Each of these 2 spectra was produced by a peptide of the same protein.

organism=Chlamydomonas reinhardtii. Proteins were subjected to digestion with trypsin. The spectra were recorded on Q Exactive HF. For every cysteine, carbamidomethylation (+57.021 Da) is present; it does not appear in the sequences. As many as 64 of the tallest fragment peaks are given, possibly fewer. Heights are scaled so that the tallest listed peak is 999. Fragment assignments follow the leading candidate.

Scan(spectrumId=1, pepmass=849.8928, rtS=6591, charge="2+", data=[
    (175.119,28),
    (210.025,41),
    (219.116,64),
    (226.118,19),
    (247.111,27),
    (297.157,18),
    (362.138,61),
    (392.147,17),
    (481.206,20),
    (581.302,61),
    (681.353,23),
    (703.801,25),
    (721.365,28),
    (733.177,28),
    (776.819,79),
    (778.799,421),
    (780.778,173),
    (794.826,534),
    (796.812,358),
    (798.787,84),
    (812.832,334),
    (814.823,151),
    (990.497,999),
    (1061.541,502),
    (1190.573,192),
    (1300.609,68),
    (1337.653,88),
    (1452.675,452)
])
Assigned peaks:
  175.119 y1
  721.365 y6
  990.497 y9
  1061.541 y10
  1190.573 y11
  1337.653 y12
  1452.675 y13
  247.111 b2
  362.138 b3
  219.116 a2
  392.147 DFE internal
Peptide matches: {"M[Oxidation]VDFEAPTANGLFDR": "99%"}

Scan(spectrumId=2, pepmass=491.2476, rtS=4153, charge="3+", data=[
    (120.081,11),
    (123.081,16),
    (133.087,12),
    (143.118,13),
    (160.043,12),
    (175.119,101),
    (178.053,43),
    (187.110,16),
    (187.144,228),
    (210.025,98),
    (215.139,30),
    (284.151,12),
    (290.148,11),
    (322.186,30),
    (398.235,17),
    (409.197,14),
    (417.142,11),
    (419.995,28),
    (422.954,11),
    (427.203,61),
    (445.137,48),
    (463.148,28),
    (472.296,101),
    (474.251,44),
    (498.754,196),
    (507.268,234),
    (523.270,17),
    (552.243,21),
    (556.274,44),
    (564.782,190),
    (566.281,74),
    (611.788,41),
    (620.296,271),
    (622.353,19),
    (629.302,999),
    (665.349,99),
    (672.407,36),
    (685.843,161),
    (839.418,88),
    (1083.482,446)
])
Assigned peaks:
  175.119 y1
  290.148 y2
  427.203 y3
  398.235 y6++
  507.268 y7++
  564.782 y8++
  629.302 y9++
  685.843 y10++
  215.139 b2
  523.270 b8++
  409.197 y3-H2O
  566.281 y4-NH3
  665.349 y5-NH3
  498.754 y7-NH3++
  556.274 y8-NH3++
  620.296 y9-H2O++
  187.144 a2
  445.137 EDW[Dioxidation]-H2O internal
  463.148 EDW[Dioxidation] internal
Peptide matches: {"TLEDW[Dioxidation]LVRHDR": "90%"}

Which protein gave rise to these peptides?
Uncharacterized protein (CHLRE_09g398700v5, A0A2K3DCZ6).

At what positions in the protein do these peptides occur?
MVDFEAPTANGLFDR (197-211), TLEDWLVRHDR (303-313).

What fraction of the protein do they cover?
26 of its 370 residues (7%).